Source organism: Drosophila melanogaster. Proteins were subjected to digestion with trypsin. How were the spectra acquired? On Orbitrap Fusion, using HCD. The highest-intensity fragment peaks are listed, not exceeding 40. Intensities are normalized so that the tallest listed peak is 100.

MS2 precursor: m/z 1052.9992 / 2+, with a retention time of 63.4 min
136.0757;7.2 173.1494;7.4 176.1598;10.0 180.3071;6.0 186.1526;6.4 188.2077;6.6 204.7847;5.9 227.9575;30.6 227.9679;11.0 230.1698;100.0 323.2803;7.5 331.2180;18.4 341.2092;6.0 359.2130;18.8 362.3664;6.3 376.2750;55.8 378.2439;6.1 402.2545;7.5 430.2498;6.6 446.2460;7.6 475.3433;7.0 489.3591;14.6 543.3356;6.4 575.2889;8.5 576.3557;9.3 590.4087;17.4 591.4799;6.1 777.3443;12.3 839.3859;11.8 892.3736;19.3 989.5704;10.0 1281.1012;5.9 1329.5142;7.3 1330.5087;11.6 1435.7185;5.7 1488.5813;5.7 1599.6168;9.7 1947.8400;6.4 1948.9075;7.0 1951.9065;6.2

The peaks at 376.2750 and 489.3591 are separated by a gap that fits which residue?
Observed 113.0841, residue mass 113.0841, matched to leucine or isoleucine (L/I).

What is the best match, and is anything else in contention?
(tmt)-ESESDDC(cam)YNWTIK(tmt) [0.99]

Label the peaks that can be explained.
376.2750 = y1, 489.3591 = y2, 590.4087 = y3, 359.2130 = b1, 446.2460 = b2, 575.2889 = b3, 777.3443 = b5, 892.3736 = b6, 1329.5142 = b9, 1599.6168 = b11-NH3, 331.2180 = a1, 136.0757 = imm. Y, 230.1698 = intact tag, 1330.5087 = b9 isotope